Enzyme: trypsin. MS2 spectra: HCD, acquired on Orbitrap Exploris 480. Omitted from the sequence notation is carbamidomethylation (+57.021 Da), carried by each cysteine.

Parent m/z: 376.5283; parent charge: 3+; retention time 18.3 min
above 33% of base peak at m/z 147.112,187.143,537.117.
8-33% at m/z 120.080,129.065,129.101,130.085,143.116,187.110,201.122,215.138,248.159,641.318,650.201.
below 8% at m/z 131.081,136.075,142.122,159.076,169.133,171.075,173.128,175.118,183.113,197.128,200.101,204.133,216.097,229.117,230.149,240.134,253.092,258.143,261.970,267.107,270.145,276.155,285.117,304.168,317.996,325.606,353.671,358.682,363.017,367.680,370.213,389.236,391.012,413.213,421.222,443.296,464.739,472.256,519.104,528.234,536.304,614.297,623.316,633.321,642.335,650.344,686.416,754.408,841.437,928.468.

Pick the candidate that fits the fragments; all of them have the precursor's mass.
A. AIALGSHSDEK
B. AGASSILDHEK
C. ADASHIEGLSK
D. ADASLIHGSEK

B fits best. Matched b and y ions: 2 for A, 12 for B, 1 for C and 2 for D.

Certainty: 0.99
Peak annotations: 129.065: b2 | 129.101: y1-H2O | 130.085: y1-NH3 | 147.112: y1 | 200.101: b3 | 216.097: int GAS | 258.143: y2-H2O | 276.155: y2 | 413.213: y3 | 421.222: y7²⁺ | 464.739: y8²⁺ | 528.234: y4 | 623.316: y5-H2O | 641.318: y5 | 754.408: y6 | 841.437: y7 | 928.468: y8